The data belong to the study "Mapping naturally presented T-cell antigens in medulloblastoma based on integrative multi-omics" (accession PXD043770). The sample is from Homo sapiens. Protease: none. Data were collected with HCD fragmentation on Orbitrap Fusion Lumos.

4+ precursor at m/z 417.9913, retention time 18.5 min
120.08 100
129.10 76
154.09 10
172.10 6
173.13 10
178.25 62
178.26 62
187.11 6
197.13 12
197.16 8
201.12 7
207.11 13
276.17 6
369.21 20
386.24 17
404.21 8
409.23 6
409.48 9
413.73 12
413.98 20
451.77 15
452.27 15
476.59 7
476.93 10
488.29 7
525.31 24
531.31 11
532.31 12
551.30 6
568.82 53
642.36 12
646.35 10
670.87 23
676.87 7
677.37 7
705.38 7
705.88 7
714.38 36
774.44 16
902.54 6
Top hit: KLSGFSFKKNKKEAG
Probability correct: 0.99
PTMs: none
Formula: C76H125N21O21
Calculated monoisotopic mass: 1667.9359 Da
Error: +0.1 ppm
Intensity explained: 60%
Bonds covered: 10 of 14
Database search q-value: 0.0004
Assignments:
120.08  F immonium
173.13  internal LS-CO
201.12  internal LS
276.17  internal FK
369.21  b4-NH3
386.24  b4
404.21  y4
413.73  precursor-NH3^4
413.98  precursor-NH3^4 iso1
451.77  y8^2
452.27  y8^2 iso1
476.59  y13^3
476.93  y13^3 iso1
525.31  y9^2
532.31  y5
568.82  y10^2
642.36  y11^2
646.35  y6
670.87  y12^2
705.38  y13-H2O^2
705.88  y13-NH3^2
714.38  y13^2
774.44  y7
902.54  y8